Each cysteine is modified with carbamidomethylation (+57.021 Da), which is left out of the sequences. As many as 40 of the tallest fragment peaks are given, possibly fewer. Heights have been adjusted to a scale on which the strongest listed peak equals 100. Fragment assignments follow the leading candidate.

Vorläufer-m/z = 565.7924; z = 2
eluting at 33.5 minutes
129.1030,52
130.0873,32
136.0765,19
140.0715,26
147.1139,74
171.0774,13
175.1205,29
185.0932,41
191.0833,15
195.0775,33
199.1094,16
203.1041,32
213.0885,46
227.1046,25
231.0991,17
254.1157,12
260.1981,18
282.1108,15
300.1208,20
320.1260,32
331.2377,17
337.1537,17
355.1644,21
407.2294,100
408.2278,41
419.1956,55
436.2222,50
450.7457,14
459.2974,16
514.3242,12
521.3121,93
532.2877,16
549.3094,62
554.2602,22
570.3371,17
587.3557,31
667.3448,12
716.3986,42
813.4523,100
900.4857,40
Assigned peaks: 147.1139 is y1, 260.1981 is y2, 331.2377 is y3, 459.2974 is y4, 587.3557 is y5, 716.3986 is y6, 813.4523 is y7, 407.2294 is y7²⁺, 900.4857 is y8, 450.7457 is y8²⁺, 231.0991 is b2, 129.1030 is y1-H2O, 130.0873 is y1-NH3, 213.0885 is b2-H2O, 300.1208 is b3-H2O, 203.1041 is a2, 185.0932 is int SP, 199.1094 is int PE-CO, 227.1046 is int PE, 337.1537 is int PEQ-H2O, 355.1644 is int PEQ, 554.2602 is int PEQQA, 667.3448 is int PEQQAL
Top candidate: ETSPEQQALK 99%
Modifications: none | Calculated monoisotopic mass: 1129.5615 Da | Matched intensity: 60% | Residues the ladder does not order: E1-T2

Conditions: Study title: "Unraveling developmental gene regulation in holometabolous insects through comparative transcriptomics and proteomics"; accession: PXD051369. The sample is from Bombyx mori. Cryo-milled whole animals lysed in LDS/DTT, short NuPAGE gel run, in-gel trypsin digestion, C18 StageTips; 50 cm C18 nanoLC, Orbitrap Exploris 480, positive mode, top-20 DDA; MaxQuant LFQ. Sample conditions: material: whole animal; time: egg, freshly laid (white); stage: egg. The enzyme used for digestion was trypsin. Instrument: Orbitrap Exploris 480 (fragmentation by HCD).